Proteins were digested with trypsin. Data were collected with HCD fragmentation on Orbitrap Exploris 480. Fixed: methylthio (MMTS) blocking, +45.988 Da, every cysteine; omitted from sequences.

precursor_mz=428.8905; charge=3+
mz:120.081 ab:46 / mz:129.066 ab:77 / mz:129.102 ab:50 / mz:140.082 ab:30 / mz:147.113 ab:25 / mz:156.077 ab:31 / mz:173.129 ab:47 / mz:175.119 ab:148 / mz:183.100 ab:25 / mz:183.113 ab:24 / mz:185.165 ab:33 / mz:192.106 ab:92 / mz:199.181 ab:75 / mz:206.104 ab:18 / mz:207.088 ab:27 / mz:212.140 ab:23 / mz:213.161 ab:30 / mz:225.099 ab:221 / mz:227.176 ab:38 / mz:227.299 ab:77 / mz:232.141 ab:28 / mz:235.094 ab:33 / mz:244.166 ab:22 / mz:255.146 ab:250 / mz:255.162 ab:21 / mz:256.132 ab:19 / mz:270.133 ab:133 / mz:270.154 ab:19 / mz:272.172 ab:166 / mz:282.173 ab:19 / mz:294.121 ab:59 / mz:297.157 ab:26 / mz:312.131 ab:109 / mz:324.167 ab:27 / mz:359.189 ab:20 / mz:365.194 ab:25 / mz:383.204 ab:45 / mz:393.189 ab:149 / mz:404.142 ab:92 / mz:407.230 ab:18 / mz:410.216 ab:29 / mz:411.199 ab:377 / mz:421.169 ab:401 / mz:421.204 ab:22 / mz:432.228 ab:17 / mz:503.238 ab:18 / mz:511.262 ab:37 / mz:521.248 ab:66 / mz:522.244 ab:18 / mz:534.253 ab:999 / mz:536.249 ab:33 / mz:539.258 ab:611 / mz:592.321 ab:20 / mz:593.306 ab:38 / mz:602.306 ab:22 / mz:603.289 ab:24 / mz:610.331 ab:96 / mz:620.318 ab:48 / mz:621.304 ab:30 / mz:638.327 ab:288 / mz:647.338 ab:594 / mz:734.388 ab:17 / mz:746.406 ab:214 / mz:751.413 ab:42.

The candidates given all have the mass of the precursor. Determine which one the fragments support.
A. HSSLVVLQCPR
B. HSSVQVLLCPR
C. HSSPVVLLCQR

HSSVQVLLCPR, labeled B. The counts of b and y ions that match are 5 for A, 14 for B and 3 for C.

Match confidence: 0.99
Peak labels: y1 = 175.119, int VL-CO = 185.165, int LL-CO = 199.181, b4 2+ = 206.104, b2-H2O = 207.088, int VL = 213.161, b2 = 225.099, int LL = 227.176, y2-NH3 = 255.146, b5 2+ = 270.133, y2 = 272.172, b3-H2O = 294.121, b3 = 312.131, y6-NH3 2+ = 365.194, a4 = 383.204, b4-H2O = 393.189, y3-NH3 = 404.142, b4 = 411.199, y3 = 421.169, a5 = 511.262, b5-H2O = 521.248, y4 = 534.253, b5 = 539.258, a6 = 610.331, b6-H2O = 620.318, b6-NH3 = 621.304, b6 = 638.327, y5 = 647.338, b7-NH3 = 734.388, y6 = 746.406, b7 = 751.413